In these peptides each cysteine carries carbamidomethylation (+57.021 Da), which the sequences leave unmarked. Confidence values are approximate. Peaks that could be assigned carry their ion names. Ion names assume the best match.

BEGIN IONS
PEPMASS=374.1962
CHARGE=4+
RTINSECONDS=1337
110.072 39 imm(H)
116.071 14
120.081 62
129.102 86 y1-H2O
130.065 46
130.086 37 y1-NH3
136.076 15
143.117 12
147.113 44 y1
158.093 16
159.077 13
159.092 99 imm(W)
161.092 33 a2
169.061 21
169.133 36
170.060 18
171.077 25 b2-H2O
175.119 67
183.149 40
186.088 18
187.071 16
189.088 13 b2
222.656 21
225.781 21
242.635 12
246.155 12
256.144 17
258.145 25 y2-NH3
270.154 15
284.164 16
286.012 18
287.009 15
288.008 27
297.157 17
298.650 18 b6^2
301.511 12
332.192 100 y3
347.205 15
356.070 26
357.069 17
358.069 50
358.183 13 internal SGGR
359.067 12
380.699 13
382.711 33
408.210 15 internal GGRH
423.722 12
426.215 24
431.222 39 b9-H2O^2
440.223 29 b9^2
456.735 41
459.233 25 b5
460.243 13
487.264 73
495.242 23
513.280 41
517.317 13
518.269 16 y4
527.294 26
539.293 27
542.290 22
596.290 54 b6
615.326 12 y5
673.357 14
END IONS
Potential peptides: {"TSGGRHPVSPWGQK": 0.99}
Chemical formula: C65H100N22O19 | Monoisotopic mass: 1492.7535 Da | Share of listed intensity explained: 40% | Backbone bonds with an ion: 7 of 13 | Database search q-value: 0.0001 | Source protein: Large ribosomal subunit protein uL2 (rplB, A0ABY6IB14) | Residues whose order the peaks leave open: T1-S2, G3-R5, P7-S9, G12-Q13

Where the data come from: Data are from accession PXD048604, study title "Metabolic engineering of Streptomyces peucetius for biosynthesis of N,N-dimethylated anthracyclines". The sample was prepared from Streptomyces peucetius subsp. caesius. The proteins were cleaved with trypsin. Data were collected with HCD fragmentation on Q Exactive HF.